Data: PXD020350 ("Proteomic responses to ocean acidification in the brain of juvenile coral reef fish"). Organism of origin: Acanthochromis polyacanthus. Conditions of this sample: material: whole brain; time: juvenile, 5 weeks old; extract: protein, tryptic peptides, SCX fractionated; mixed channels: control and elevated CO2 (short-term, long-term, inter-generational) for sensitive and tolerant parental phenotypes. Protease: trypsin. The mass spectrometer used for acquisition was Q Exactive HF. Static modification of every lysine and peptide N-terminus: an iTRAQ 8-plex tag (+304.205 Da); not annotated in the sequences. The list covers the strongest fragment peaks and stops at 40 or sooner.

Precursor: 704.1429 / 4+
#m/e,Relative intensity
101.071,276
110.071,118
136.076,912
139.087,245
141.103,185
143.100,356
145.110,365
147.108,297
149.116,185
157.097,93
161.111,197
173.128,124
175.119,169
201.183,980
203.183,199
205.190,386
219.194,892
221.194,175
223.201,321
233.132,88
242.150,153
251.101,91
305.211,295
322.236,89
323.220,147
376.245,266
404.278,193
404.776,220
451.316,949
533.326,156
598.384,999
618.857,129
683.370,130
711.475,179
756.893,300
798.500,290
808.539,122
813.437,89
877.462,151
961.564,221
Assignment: AKPTDDEM[+15.9949]LQVYSLFK (prob. 0.99)
Modified residues: oxidation on M8
Monoisotopic mass: 2812.5449 Da
Error: -0.9 ppm
Bond coverage: 12 of 15
Measured neutral mass: 2812.542 Da
Residues whose order the peaks leave open: P3-D6
Peak labels: 101.07 imm. Q, 136.08 imm. Y, 242.15 int. LQ, 251.10 int. YS, 305.21 cleaved tag, 376.25 b1, 404.78 b2^2+, 451.32 y1, 598.38 y2, 618.86 b6^2+, 683.37 b7^2+, 711.48 y3, 756.89 b8^2+, 798.50 y4, 808.54 b2, 813.44 b9^2+, 877.46 b10^2+, 961.56 y5